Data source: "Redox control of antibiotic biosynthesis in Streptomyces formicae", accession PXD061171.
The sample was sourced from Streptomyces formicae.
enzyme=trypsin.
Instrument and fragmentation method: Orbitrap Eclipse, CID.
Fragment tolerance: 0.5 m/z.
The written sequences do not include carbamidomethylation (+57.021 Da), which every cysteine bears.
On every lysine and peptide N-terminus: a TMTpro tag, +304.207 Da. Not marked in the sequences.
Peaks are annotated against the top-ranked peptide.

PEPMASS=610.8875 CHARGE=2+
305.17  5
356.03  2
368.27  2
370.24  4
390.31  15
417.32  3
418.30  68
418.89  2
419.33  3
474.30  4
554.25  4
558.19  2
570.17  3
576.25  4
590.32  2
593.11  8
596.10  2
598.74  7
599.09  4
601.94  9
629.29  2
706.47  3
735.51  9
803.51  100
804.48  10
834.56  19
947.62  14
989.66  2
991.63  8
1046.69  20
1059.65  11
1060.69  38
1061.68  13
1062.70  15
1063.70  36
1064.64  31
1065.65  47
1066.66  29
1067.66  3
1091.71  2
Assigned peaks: {"y6": 706.47, "y7 +P": 803.51, "b1 +L": 418.30, "b4 +PGY": 735.51, "b5 +V": 834.56, "b6 +L": 947.62, "b7 +V": 1046.69, "y3-NH3": 370.24, "b3-H2O": 554.25, "a1": 390.31, "parent-H2O^2": 601.94, "y7 iso1": 804.48}
Suggested sequence: LPGYVLVR (99%)
Chemical formula: C52[13C]7H98N12[15N]2O13
Calculated mass: 1219.7613 Da
Error: -0.7 ppm
Explained intensity: 49%
Measured neutral mass: 1219.760 Da